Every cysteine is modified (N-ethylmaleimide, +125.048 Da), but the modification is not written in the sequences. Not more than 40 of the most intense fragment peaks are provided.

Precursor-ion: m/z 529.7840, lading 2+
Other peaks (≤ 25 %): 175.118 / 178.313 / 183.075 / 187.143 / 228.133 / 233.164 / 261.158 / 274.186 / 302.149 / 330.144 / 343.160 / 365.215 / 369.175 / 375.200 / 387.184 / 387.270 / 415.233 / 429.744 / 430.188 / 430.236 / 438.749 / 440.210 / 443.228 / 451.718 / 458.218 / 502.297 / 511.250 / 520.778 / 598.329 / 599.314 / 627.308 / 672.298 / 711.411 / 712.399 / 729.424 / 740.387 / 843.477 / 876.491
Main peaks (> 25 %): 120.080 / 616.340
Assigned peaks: y1 +R at 175.118, y2 +V at 274.186, y3 +L at 387.270, y4 +D at 502.297, y5 +N at 616.340, y6 +I at 729.424, y6^2+ at 365.215, y7 +F at 876.491, y7^2+ at 438.749, b2 +(-18.01)-EA at 183.075, b3 +F at 330.144, b4 +I at 443.228, b6 +ND at 672.298, y5-18 at 598.329, y5-17 at 599.314, y6-18 at 711.411, y6-17 at 712.399, y7-18^2+ at 429.744, y7-17^2+ at 430.236, a3 at 302.149, a4 at 415.233, prec-18^2+ at 520.778, internal IN at 228.133, internal FI-28 at 233.164, internal FI at 261.158, internal IND at 343.160, internal FIN at 375.200, imm(F) at 120.080
Assignment: (-18.01)-EAFINDLVR
Match probability: 75%
Measured neutral mass: 1057.553 Da

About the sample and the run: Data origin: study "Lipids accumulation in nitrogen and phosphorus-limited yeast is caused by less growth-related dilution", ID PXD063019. Organisms in this study: Yarrowia lipolytica and Rhodotorula toruloides. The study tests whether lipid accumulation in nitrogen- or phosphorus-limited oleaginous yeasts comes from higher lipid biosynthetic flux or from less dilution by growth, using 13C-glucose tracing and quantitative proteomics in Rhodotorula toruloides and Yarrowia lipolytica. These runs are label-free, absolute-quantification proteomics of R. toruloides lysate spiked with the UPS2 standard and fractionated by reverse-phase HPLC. The sample: strain: IFO0880; material: cells; method: label-free data-dependent acquisition, Orbitrap Fusion Lumos. Peptides were produced with trypsin as the protease. MS/MS fragmentation: HCD.